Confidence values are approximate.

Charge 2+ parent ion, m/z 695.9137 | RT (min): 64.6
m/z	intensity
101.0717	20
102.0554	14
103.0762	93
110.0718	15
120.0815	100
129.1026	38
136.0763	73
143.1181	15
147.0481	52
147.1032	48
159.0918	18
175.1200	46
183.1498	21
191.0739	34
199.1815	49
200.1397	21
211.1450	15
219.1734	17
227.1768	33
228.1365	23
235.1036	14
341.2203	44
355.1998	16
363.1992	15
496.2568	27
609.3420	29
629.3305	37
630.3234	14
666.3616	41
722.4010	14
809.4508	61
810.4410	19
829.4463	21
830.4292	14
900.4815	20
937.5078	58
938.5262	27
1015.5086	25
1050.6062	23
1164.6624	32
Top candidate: LLNLQSLFVTSR [99%]
Mass error: +10.7 ppm
Explained intensity: 39%
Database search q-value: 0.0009
Protein: Chloride channel protein ClC-Ka (CLCNKA, P51800)
Order not fixed by the main ion series: S6-L7, F8-V9, T10-S11
Matched peaks: 101.0717 = Q immonium, 120.0815 = F immonium, 175.1200 = y1, 199.1815 = a2, 227.1768 = b2, 341.2203 = b3, 363.1992 = y3, 609.3420 = y5, 809.4508 = y7, 937.5078 = y8, 1050.6062 = y9, 1164.6624 = y10

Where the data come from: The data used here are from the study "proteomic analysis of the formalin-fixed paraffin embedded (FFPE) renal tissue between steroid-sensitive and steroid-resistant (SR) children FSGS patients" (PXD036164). Species sampled: Homo sapiens. The sample: material: kidney biopsy, formalin-fixed paraffin-embedded; clinical group: focal segmental glomerulosclerosis (children). The peptides result from digestion with trypsin. Fragmentation was carried out by HCD, with Q Exactive HF as the instrument.